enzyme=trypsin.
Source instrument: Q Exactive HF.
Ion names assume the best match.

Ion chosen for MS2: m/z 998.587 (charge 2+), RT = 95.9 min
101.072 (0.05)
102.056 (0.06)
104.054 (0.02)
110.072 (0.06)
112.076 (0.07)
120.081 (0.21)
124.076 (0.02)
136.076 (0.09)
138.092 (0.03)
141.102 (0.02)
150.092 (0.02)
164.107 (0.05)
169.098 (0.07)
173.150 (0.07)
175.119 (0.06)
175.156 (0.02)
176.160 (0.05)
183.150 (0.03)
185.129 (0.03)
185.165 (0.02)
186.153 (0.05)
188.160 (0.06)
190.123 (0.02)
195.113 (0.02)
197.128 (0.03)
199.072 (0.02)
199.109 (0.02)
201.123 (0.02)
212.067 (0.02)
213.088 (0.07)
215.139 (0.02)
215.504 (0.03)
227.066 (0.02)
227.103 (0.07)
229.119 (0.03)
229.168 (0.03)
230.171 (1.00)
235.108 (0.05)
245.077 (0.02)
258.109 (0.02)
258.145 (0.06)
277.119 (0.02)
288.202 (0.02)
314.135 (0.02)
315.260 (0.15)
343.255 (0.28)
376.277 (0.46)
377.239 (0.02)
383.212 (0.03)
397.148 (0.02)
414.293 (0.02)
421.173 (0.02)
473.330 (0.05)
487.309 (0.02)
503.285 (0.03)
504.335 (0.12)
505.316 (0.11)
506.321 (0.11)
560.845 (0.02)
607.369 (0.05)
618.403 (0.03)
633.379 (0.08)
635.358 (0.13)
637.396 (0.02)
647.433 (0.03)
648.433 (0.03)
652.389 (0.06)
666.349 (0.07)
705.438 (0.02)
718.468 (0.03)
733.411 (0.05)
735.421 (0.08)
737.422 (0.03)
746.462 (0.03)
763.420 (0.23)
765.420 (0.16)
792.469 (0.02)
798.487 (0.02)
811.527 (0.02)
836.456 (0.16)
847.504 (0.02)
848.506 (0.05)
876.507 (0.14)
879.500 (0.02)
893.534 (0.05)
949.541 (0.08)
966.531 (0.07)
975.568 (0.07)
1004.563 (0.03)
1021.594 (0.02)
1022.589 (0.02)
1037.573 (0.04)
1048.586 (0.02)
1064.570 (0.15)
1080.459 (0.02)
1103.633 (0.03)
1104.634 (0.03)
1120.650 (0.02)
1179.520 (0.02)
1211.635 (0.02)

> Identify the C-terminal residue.
K = lysine.

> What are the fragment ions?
{"imm(Q)": 101.072, "imm(E)": 102.056, "imm(F)": 120.081, "imm(Y)": 136.076, "tag ion": 230.171, "a1": 315.260, "b1": 343.255, "y1": 376.277, "int(YEQ)": 421.173, "y2-NH3": 487.309, "y2": 504.335, "b2": 506.321, "a3": 607.369, "y3": 633.379, "b3": 635.358, "a4": 735.421, "y4": 746.462, "b4": 763.420, "a5": 848.506, "b5": 876.507, "y5": 893.534, "b6": 975.568, "y6-NH3": 1004.563, "y6": 1021.594, "y6 iso1": 1022.589, "b7": 1103.633, "b7 iso1": 1104.634, "y7": 1120.650}

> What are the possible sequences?
[+229.1629]-LYEQLVQFIEQK[+229.1629]
Match confidence: near certain